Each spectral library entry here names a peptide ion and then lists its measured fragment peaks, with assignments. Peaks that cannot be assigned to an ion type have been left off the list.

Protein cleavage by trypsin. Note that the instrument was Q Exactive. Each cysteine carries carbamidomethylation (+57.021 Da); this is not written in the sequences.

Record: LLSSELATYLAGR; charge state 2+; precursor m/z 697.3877
- 101.071  4 = internal AG-CO
- 102.055  8 = imm(E)
- 129.066  3 = internal AG
- 136.076  17 = imm(Y)
- 157.060  4 = internal SS-H2O
- 157.132  3 = internal LA-CO
- 173.092  2 = internal AT
- 175.071  3 = internal SS
- 175.119  14 = y1
- 185.127  2 = internal LA
- 199.180  68 = a2
- 201.122  5 = internal LS
- 217.079  4 = internal SE
- 227.175  26 = b2
- 232.139  3 = y2
- 237.123  2 = internal TY-CO
- 265.120  2 = internal TY
- 286.102  10 = internal SSE-H2O
- 286.150  3 = y3-NH3
- 304.113  6 = internal SSE
- 416.259  7 = y4
- 417.197  3 = internal LSSE
- 449.235  4 = internal LATY
- 579.324  6 = y5
- 680.370  22 = y6
- 751.407  55 = y7
- 864.490  37 = y8
- 993.524  6 = y9
- 1080.563  14 = y10
- 1167.599  100 = y11
Confidence: 0.99

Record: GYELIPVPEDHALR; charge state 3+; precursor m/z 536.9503
- 110.072  26 = imm(H)
- 136.075  79 = imm(Y)
- 158.092  7 = y1-NH3
- 175.119  100 = y1
- 193.097  83 = a2
- 221.092  54 = b2
- 271.176  12 = y2-NH3
- 288.202  33 = y2
- 350.132  31 = b3
- 496.298  43 = y4
- 611.318  13 = y5
- 740.365  7 = y6
- 837.415  81 = y7
- 1033.535  12 = y9
Confidence: 0.99

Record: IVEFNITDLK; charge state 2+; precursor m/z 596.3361
- 102.055  9 = imm(E)
- 120.081  31 = imm(F)
- 129.102  22 = y1-H2O
- 130.087  10 = y1-NH3
- 147.113  20 = y1
- 185.165  100 = a2
- 197.129  3 = internal IT-H2O
- 200.140  6 = internal NI-CO
- 201.123  12 = internal VE-CO
- 213.160  34 = b2
- 215.140  4 = internal IT
- 217.082  2 = internal TD
- 228.134  7 = internal NI
- 229.118  5 = internal VE
- 242.187  2 = y2-H2O
- 249.123  7 = internal EF-CO
- 259.109  8 = internal EF-H2O
- 260.197  24 = y2
- 262.119  15 = internal FN
- 277.118  6 = internal EF
- 312.155  3 = internal ITD-H2O
- 330.167  6 = internal ITD
- 342.202  2 = b3
- 373.151  18 = internal EFN-H2O
- 375.224  8 = y3
- 391.162  15 = internal EFN
- 444.211  3 = internal NITD
- 476.271  26 = y4
- 589.355  6 = y5
- 703.394  10 = y6
- 850.462  12 = y7
- 961.497  4 = y8-H2O
- 979.508  23 = y8
- 1078.573  2 = y9
Confidence: 0.99

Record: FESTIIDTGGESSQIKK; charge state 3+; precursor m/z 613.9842
- 129.101  22 = y1-H2O
- 130.087  7 = y1-NH3
- 147.113  10 = y1
- 171.077  4 = internal ST-H2O
- 187.072  3 = internal GE
- 187.145  8 = internal TI-CO
- 189.088  7 = internal ST
- 197.129  3 = internal TI-H2O
- 199.072  3 = internal ES-H2O
- 215.140  7 = internal TI
- 217.082  4 = internal ES
- 229.119  5 = internal ID
- 244.094  8 = internal GGE
- 249.124  64 = a2
- 275.208  10 = y2
- 277.119  27 = b2
- 284.161  27 = internal STI-H2O
- 302.172  10 = internal STI
- 342.203  3 = internal IID
- 346.141  4 = b3-H2O
- 388.292  7 = y3
- 447.189  3 = b4-H2O
- 467.254  4 = y9 2+
- 603.384  7 = y5
- 622.831  3 = y12-H2O 2+
- 690.415  23 = y6
- 819.458  6 = y7
- 876.481  22 = y8
- 933.503  49 = y9
- 1034.550  56 = y10
- 1131.566  21 = y11-H2O
- 1149.578  100 = y11
- 1244.648  4 = y12-H2O
- 1262.663  61 = y12
- 1563.821  7 = y15
Confidence: 0.99